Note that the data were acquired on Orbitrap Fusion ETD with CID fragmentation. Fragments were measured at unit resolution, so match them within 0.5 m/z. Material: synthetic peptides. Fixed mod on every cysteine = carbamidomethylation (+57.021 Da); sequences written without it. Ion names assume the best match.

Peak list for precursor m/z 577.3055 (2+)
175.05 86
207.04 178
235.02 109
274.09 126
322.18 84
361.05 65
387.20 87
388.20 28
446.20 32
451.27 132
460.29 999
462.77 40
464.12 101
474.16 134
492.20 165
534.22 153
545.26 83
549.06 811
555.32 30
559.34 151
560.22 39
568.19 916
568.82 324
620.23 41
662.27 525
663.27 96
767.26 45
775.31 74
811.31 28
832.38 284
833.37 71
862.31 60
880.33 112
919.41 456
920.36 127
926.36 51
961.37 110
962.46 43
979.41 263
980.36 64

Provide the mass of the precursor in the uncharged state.
First m/z − 1.00728, then × 2: 1152.596 Da.

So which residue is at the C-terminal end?
Arginine, i.e. R.

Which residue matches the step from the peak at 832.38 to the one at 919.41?
Gap: 87.03 | Match: serine (S) | Residue mass: 87.03

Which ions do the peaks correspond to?
175.05 (y(1)); 207.04 (a(2)); 235.02 (b(2)); 274.09 (y(2)); 322.18 (b(3)); 361.05 (b(4)-H2O); 387.20 (y(3)); 451.27 (y(8)-H2O^2); 460.29 (y(8)^2); 474.16 (b(5)-H2O); 492.20 (b(5)); 534.22 (y(4)); 568.19 (p-H2O^2); 620.23 (b(6)); 662.27 (y(5)); 663.27 (y(5) 13C); 767.26 (b(7)); 775.31 (y(6)); 832.38 (y(7)); 833.37 (y(7) 13C); 862.31 (b(8)-H2O); 880.33 (b(8)); 919.41 (y(8)); 920.36 (y(8) 13C); 961.37 (b(9)-H2O); 979.41 (b(9)); 980.36 (b(9) 13C)

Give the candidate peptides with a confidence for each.
SFSGIQM(+15.99)LVR
Posterior probability: 99%

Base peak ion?
The peak at m/z 460.29 comes from y(8)^2, that is, the last 8 residues (SGIQMLVR), charge 2+.

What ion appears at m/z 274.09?
The m/z 274.09 peak is y(2), meaning the last 2 residues (VR), charge 1+.

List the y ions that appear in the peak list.
y1, y2, y3, y4, y5, y6, y7 and y8.

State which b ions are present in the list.
b2, b3, b5, b6, b7, b8 and b9.